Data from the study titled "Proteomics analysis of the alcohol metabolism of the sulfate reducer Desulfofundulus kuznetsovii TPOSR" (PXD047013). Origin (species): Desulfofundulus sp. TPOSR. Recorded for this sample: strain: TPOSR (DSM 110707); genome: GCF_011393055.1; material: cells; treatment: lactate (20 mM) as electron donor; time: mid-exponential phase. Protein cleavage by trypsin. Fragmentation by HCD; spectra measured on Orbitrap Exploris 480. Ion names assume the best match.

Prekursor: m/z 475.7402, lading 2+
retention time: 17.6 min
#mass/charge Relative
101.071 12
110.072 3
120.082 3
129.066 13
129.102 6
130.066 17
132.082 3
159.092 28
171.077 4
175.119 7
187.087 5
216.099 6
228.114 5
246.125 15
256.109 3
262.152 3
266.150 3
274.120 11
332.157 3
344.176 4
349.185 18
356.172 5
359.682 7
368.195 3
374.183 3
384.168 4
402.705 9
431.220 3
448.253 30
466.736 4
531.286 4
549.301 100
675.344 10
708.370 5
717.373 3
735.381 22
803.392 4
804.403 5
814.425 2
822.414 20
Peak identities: 101.071 = a2; 129.066 = b2; 159.092 = immonium W; 175.119 = y1; 216.099 = b3; 246.125 = internal-SW-CO; 256.109 = internal-SW-H2O; 262.152 = y2; 266.150 = y5-H2O(2+); 274.120 = internal-SW; 332.157 = y3-NH3; 349.185 = y3; 359.682 = y6-NH3(2+); 368.195 = y6(2+); 384.168 = b4-H2O; 402.705 = y7-H2O(2+); 448.253 = y4; 466.736 = prec-H2O(2+); 531.286 = y5-H2O; 549.301 = y5; 717.373 = y6-H2O; 735.381 = y6; 804.403 = y7-H2O; 822.414 = y7
Sequence: GASWTVSSR (prob. 99%)
Mods: none
Chemical formula: C40H63N13O14
Calculated monoisotopic mass: 949.4617 Da
Error: +4.3 ppm
Share of listed intensity explained: 80%
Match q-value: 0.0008
Protein match: Fe-S oxidoreductase (SAMN02745219_02671, A0A1M6JQL7)
Termini: one end was not made by the enzyme
Order not fixed by the main ion series: G1-A2